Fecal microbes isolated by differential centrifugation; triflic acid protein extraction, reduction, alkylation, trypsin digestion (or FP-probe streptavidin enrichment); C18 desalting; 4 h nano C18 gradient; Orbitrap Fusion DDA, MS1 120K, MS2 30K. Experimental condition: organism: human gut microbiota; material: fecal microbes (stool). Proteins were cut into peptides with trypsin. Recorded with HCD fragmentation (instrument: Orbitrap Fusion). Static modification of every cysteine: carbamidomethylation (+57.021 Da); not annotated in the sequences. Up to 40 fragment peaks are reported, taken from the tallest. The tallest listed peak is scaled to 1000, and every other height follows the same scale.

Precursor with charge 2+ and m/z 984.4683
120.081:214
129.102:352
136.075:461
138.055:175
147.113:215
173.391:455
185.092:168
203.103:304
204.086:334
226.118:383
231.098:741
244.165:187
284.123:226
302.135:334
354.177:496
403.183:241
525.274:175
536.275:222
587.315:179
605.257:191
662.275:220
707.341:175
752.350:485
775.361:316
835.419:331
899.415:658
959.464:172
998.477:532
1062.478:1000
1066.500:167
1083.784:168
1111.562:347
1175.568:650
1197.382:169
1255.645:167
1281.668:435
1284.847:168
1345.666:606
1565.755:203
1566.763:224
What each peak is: imm F at 120.081, y1-H2O at 129.102, imm Y at 136.075, y1 at 147.113, a2 at 203.103, b2 at 231.098, b3-H2O at 284.123, b3 at 302.135, b4 at 403.183, internal LYFT at 525.274, y4 at 536.275, b6-H2O at 605.257, b7-H2O at 662.275, y6 at 752.350, b8-H2O at 775.361, y7-CH4SO at 835.419, y7 at 899.415, y8-CH4SO at 998.477, y8 at 1062.478, y9-CH4SO at 1111.562, y9 at 1175.568, y11-CH4SO at 1281.668, y11 at 1345.666, y13 at 1565.755, y13 iso1 at 1566.763
Possible sequences:
- TEATGYGLLYFTDEM(+15.99)LK (99%)
Modifications: oxidation on M15; Formula: C89H134N18O30S; Calculated mass: 1966.9234 Da; Matched intensity: 73%; Measured neutral mass: 1966.922 Da